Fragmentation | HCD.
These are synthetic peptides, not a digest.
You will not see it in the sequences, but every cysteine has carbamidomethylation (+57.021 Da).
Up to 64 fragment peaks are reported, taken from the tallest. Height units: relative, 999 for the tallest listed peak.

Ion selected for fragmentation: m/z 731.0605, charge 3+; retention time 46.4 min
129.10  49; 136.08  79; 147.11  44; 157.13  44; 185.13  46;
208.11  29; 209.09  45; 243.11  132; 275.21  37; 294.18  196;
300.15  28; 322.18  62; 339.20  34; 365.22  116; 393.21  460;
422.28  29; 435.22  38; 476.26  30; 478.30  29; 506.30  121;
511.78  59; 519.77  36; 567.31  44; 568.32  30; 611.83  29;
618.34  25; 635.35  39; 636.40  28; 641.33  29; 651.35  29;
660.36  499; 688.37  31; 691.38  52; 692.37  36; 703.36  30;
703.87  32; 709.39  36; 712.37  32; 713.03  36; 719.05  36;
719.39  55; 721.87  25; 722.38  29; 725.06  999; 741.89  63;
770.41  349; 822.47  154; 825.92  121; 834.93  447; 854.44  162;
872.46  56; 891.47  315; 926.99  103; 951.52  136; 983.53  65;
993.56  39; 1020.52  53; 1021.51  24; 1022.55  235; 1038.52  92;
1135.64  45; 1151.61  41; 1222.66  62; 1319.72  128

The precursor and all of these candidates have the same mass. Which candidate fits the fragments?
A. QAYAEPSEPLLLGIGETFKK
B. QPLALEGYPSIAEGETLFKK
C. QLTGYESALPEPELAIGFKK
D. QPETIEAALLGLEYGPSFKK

Candidate B, QPLALEGYPSIAEGETLFKK. Totals of matched b and y ions: 5 for A, 24 for B, 3 for C and 4 for D.

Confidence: very strong
Annotation: y1 (147.11), y2 (275.21), y3 (422.28), y5 (636.40), y7 (822.47), y8 (951.52), y8(2+) (476.26), y9 (1022.55), y9(2+) (511.78), y10 (1135.64), y10(2+) (568.32), y11 (1222.66), y11(2+) (611.83), y12 (1319.72), y12(2+) (660.36), y13(2+) (741.89), y14(2+) (770.41), y15(2+) (834.93), y16(2+) (891.47), y17(2+) (926.99), y18(2+) (983.53), y19(3+) (688.37), b3 (339.20), b7 (709.39), b8 (872.46), y1-H2O (129.10), y12-H2O(2+) (651.35), y15-H2O(2+) (825.92), b2-H2O (208.11), b2-NH3 (209.09), b3-NH3 (322.18), b4-NH3 (393.21), b5-NH3 (506.30), b6-NH3 (635.35), b7-H2O (691.38), b7-NH3 (692.37), b8-H2O (854.44), b10-H2O (1038.52), b11-H2O (1151.61), prec-H2O(3+) (725.06), int(LA-CO) (157.13), int(LA) (185.13), int(LEG) (300.15), imm. Y (136.08)